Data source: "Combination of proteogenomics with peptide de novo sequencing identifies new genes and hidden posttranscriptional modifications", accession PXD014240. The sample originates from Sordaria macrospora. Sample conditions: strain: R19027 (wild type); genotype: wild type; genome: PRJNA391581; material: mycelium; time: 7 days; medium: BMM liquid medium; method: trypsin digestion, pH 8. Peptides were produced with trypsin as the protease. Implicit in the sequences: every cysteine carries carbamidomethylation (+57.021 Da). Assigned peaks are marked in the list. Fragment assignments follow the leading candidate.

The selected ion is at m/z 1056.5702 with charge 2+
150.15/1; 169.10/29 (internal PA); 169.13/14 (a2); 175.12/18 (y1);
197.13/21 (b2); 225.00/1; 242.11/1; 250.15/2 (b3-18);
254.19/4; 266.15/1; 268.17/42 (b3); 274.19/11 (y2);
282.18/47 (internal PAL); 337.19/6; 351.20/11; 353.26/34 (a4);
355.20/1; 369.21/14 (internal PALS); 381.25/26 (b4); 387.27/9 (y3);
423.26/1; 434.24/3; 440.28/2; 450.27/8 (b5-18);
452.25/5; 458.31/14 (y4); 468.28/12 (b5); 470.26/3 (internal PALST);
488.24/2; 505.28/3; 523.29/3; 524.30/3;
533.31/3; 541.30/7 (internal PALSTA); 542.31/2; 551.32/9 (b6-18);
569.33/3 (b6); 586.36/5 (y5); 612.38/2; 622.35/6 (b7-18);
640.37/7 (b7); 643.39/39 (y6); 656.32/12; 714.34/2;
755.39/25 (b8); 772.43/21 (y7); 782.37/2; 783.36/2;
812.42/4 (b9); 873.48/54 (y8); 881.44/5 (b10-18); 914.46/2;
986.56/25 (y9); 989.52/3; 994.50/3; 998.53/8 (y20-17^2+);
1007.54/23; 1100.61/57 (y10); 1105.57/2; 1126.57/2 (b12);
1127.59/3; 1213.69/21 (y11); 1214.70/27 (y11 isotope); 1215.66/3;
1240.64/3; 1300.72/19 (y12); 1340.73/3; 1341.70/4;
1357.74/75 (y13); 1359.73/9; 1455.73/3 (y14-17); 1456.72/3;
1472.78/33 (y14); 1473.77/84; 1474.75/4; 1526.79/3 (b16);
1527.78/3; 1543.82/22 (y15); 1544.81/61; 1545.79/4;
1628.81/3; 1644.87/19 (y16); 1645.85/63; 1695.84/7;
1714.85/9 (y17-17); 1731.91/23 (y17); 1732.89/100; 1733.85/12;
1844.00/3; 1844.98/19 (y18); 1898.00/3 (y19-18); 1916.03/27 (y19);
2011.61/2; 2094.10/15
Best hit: VPALSTADGSLNLTEGQAIVR
P(correct): 99%
Not ruled out: n/a
Mods: none
Chemical formula: C90H154N26O32
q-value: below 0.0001
Protein: Glutathione S-transferase (SMACR_07466, A0A8S8ZD03)
Location: 58-78
Measured neutral mass: 2111.126 Da